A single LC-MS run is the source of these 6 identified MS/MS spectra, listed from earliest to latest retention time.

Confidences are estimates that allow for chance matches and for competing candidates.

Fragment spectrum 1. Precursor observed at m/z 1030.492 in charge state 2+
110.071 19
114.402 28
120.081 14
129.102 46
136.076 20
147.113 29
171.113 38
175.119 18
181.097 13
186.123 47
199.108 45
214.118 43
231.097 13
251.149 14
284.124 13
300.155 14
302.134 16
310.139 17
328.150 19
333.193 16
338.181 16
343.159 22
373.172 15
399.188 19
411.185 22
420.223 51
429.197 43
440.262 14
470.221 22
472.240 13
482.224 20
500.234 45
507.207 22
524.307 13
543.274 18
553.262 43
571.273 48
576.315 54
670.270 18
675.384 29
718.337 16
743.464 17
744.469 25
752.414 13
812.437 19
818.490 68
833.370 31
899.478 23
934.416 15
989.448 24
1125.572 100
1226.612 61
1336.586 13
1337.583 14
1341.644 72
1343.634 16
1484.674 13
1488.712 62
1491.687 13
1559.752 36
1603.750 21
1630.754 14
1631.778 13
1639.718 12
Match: TPTEAAFDTPESHVGVSWK with an M+1 precursor, probability 99%
Mods: none | Calculated monoisotopic mass: 2057.9694 Da
Identified fragments:
mz,ion
110.071,Imm-H
120.081,Imm-F
129.102,y1-H2O
147.113,y1
171.113,a2
181.097,b2-H2O
199.108,b2
231.097,TE internal
284.124,TEA-H2O internal
300.155,b3
302.134,TEA internal
310.139,PTE-H2O internal
328.150,PTE internal
333.193,y2
373.172,TEAA internal
399.188,PTEA internal
411.185,b4-H2O
420.223,y3
429.197,b4
470.221,PTEAA internal
472.240,a5
482.224,b5-H2O
500.234,b5
543.274,a6
553.262,b6-H2O
571.273,b6
576.315,y5
675.384,y6
718.337,b7
812.437,y7
833.370,b8
899.478,y8
934.416,b9
1125.572,y10
1226.612,y11
1341.644,y12
1488.712,y13
1559.752,y14

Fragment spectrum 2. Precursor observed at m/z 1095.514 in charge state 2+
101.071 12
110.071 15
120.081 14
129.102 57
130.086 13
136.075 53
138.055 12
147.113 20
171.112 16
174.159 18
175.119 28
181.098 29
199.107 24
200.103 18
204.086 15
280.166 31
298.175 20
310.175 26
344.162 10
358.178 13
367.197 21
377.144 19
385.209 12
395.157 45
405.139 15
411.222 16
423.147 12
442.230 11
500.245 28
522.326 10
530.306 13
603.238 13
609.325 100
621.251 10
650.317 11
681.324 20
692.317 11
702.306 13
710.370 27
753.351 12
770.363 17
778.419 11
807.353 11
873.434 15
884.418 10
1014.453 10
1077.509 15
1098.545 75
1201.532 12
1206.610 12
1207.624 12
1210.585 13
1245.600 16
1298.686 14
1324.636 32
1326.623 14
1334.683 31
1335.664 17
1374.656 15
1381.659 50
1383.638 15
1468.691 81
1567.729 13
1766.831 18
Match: SN(deam)GYPTVSGPEPQYTPTTYK with an M+2 precursor, probability 90%
Mods: deamidation on N2 | Calculated monoisotopic mass: 2187.0008 Da
Identified fragments:
mz,ion
101.071,Imm-Q
129.102,y1-H2O
130.086,y1-NH3
136.075,Imm-Y
147.113,y1
171.112,PT-CO internal
181.098,PT-H2O internal
199.107,PT internal
280.166,PTV-H2O internal
298.175,PTV internal
310.175,y2
385.209,PTVS internal
395.157,a4
405.139,b4-H2O
411.222,y3
423.147,b4
442.230,PTVSG internal
603.238,b6-H2O
609.325,y5
621.251,b6
702.306,b7-H2O
710.370,y6
807.353,b8
873.434,y7
1098.545,y9
1324.636,y11
1381.659,y12
1468.691,y13

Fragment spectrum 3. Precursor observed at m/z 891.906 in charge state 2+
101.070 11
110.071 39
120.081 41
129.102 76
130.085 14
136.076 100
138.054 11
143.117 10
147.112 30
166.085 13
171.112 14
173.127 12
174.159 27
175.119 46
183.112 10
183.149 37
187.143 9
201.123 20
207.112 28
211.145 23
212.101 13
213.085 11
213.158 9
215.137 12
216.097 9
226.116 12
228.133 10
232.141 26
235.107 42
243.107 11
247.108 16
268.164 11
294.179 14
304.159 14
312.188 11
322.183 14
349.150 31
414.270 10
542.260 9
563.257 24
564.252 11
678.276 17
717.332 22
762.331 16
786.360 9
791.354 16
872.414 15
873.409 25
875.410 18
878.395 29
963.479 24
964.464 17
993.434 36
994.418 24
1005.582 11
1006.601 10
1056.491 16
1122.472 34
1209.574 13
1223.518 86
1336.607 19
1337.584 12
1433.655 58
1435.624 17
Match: YANPLTEDSLDQMER with an M+1 precursor, probability 99%
Mods: none | Calculated monoisotopic mass: 1780.7938 Da
Identified fragments:
mz,ion
101.070,Imm-Q
136.076,Imm-Y
173.127,SL-CO internal
175.119,y1
183.112,SL-H2O internal
183.149,PL-CO internal
187.143,LT-CO internal
201.123,SL internal
207.112,a2
211.145,PL internal
212.101,NP internal
215.137,LT internal
235.107,b2
294.179,PLT-H2O internal
304.159,y2
312.188,PLT internal
349.150,b3
542.260,b5-NH3
563.257,y4
717.332,y12^2+
878.395,y7
993.434,y8
1122.472,y9
1223.518,y10
1336.607,y11
1433.655,y12

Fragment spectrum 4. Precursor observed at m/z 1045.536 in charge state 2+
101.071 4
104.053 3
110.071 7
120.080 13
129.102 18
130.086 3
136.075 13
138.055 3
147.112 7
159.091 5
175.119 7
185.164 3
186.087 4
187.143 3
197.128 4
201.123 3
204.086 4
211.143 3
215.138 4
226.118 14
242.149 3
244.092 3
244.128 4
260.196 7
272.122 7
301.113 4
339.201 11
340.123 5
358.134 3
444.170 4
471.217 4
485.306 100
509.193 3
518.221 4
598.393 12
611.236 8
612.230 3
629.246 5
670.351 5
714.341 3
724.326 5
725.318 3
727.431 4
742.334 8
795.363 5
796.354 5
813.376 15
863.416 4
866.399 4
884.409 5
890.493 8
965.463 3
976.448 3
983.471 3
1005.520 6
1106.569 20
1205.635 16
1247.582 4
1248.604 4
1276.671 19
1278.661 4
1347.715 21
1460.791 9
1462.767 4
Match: DGVGDGQLAAVTDYEIPQIK with an M+1 precursor, probability 90%
Mods: none | Calculated monoisotopic mass: 2088.0375 Da
Identified fragments:
mz,ion
101.071,Imm-Q
129.102,y1-H2O
130.086,y1-NH3
136.075,Imm-Y
147.112,y1
186.087,GQ internal
201.123,VT internal
211.143,IP internal
226.118,PQ internal
242.149,QL internal
244.128,a3
260.196,y2
272.122,b3
301.113,DGQ internal
339.201,IPQ internal
358.134,GDGQ internal
444.170,b5
485.306,y4
598.393,y5
611.236,b7-H2O
629.246,b7
714.341,a8
724.326,b8-H2O
727.431,y6
742.334,b8
795.363,b9-H2O
813.376,b9
866.399,b10-H2O
884.409,b10
890.493,y7
965.463,b11-H2O
983.471,b11
1005.520,y8
1106.569,y9
1205.635,y10
1276.671,y11
1347.715,y12
1460.791,y13

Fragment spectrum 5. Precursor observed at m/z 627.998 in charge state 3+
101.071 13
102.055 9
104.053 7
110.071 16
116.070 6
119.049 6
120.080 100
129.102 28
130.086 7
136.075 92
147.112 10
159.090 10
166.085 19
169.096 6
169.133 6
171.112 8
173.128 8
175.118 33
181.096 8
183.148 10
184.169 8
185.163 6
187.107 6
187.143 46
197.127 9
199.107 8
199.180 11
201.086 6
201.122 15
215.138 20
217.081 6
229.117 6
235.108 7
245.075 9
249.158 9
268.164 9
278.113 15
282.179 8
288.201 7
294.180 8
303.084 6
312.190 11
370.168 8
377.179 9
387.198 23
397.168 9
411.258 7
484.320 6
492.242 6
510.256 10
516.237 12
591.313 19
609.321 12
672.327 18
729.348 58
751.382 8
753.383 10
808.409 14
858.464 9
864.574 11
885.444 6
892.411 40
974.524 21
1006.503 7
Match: TIYNVIATIYGGVEPDR with an M+1 precursor, probability 99%
Mods: none | Calculated monoisotopic mass: 1879.9680 Da
Identified fragments:
mz,ion
102.055,Imm-E
136.075,Imm-Y
175.118,y1
187.143,a2
197.127,b2-H2O
201.122,VE-CO internal
215.138,b2
229.117,VE internal
278.113,YN internal
370.168,y3-NH3
377.179,YNV internal
387.198,y3
492.242,b4
516.237,y4
591.313,b5
672.327,y6
729.348,y7
858.464,b8-H2O
892.411,y8

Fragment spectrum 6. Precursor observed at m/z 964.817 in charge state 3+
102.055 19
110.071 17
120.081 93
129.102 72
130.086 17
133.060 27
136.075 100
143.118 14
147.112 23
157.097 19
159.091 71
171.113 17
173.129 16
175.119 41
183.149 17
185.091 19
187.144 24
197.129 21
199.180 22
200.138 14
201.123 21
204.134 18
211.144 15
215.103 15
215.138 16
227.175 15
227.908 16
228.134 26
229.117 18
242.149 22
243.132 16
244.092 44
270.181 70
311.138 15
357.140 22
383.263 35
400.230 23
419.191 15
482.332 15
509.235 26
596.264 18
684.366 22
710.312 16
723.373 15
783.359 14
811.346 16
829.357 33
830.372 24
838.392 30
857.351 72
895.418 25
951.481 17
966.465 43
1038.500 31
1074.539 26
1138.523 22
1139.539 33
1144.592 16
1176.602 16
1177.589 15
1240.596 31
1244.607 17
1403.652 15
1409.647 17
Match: GVLIVFEDTAVDQTYTTSLDTISSMGK with an M+1 precursor, probability 98%
Mods: none | Calculated monoisotopic mass: 2890.4158 Da
Identified fragments:
mz,ion
102.055,Imm-E
120.081,Imm-F
129.102,a2
130.086,y1-NH3
136.075,Imm-Y
147.112,y1
157.097,b2
204.134,y2
270.181,b3
383.263,b4
419.191,ISSM internal
482.332,b5
509.235,y5
723.373,y7
838.392,y8
951.481,y9
1038.500,y10
1139.539,y11
1240.596,y12
1403.652,y13

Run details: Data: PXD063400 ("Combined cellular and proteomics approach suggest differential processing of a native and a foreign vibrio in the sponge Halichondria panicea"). Source organism: Halichondria panicea. Sponge cells dissociated in Ca/Mg-free seawater with EDTA, lysed in urea/Triton buffer, SP3 clean-up, reduction/alkylation, trypsin/Lys-C digestion, C18 tip desalting; label-free LC-MS/MS on Q Exactive Plus, data-dependent acquisition. Sample details: material: dissociated sponge cells. Digestion enzyme: trypsin. The instrument in this experiment was Q Exactive Plus; ions were fragmented by HCD.